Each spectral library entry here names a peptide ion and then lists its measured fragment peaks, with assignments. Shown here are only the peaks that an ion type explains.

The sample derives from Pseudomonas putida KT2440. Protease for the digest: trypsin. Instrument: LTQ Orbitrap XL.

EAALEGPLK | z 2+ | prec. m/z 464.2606
70.066 10 Imm-P
84.045 3 Imm-E-H2O
86.097 100 Imm-L/I
102.055 5 a1
129.102 9 y1-H2O
130.086 1 y1-NH3
147.112 6 y1
155.081 8 GP internal
157.133 28 AL-CO internal
173.091 8 a2
183.077 4 b2-H2O
185.128 10 AL internal
201.086 3 b2
414.269 19 y4
525.305 4 y5-H2O
543.314 21 y5
656.391 8 y6
727.437 8 y7
Match confidence: high